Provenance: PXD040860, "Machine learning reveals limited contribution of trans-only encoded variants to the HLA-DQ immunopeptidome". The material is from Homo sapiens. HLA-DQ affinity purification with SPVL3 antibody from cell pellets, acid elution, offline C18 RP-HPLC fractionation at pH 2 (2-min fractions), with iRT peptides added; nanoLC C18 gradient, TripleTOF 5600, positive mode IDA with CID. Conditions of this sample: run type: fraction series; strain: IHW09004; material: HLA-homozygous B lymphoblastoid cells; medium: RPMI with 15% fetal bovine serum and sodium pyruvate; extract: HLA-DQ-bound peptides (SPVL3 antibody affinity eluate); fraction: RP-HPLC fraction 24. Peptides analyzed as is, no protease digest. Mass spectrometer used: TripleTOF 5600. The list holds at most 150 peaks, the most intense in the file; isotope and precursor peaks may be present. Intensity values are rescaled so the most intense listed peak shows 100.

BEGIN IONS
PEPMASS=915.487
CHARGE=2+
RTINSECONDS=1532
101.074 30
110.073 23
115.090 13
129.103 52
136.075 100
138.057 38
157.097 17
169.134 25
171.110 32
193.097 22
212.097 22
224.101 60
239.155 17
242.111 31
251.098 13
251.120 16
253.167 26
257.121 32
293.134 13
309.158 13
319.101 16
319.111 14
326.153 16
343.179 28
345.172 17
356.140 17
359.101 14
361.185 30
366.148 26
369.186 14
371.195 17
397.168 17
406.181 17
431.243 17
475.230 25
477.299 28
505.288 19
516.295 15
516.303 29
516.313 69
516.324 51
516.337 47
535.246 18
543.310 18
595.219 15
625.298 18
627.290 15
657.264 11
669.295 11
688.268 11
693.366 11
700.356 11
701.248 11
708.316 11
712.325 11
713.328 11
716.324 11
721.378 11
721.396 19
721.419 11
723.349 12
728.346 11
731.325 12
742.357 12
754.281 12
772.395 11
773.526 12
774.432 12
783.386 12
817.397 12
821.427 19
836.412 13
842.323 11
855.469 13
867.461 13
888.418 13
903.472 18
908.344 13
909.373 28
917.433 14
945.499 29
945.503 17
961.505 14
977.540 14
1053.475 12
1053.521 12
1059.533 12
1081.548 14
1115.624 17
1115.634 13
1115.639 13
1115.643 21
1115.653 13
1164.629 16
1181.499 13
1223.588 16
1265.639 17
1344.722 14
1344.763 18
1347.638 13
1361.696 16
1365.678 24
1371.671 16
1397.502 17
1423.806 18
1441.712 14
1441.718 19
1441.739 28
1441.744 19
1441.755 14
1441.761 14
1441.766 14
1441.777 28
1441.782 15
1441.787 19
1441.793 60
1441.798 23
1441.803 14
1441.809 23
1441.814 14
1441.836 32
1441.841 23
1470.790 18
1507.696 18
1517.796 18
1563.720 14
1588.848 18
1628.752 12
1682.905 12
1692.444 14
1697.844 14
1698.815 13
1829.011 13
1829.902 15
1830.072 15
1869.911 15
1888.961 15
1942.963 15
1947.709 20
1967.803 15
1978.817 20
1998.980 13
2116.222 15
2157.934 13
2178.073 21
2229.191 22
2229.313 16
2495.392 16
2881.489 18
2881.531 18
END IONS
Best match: GPSFPTQGIWKDVRIE (90%)
Formula: C84H128N22O24 | Explained intensity: 11% | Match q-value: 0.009 | From protein: Beta-mannosidase (MANBA, O00462) | Protein's organism: Homo sapiens | Order not shown by the fragments: G1-S3, T6-Q7, G8-I9, W10-D12, V13-I15
Ions assigned:
101.074,imm(Q)
224.101,b3-H2O
242.111,b3
516.313,y4
721.396,y12²⁺
945.503,y7
1053.521,b10-H2O
1115.624,y9
1344.722,y11
1441.782,y12
1588.848,y13
1682.905,b15